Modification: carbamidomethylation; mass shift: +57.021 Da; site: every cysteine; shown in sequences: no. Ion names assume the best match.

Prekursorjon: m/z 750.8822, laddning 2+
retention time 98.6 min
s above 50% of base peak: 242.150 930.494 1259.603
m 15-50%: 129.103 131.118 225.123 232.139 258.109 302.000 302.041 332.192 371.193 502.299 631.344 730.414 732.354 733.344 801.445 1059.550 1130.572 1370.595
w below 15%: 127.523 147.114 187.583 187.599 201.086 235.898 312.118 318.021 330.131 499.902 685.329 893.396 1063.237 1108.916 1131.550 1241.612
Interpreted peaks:
147.114: y1 +K
332.192: y3 +NA
502.299: y5 +AV
631.344: y6 +E
730.414: y7 +V
801.445: y8 +A
930.494: y9 +E
1059.550: y10 +E
1130.572: y11 +A
1259.603: y12 +E
242.150: b2 +LQ
371.193: b3 +E
129.103: y1-H2O
1241.612: y12-H2O
685.329: y13-H2O++
225.123: b2-NH3
201.086: internal EA
258.109: internal QE
312.118: internal EAE-H2O
330.131: internal EAE
Proposed sequence: LQEAEEAVEAVNAK
Confidence: 99%
Modifications: none | Molecular formula: C63H105N17O25 | Calculated monoisotopic mass: 1499.7468 Da | Precursor mass error: +2.1 ppm | Share of listed intensity explained: 69% | Protein match: Myosin-7 (MYH7, P12883) | Position in protein: 1397-1410 | Taxon: Homo sapiens

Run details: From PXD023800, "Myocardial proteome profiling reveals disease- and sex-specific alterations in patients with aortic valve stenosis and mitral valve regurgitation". The biological source of the sample is Homo sapiens. Conditions of this sample: run type: pooled QC; method: Q Exactive HF-X, label-free data-dependent acquisition, unfractionated. Protein digestion was performed with trypsin. Fragmentation type: HCD.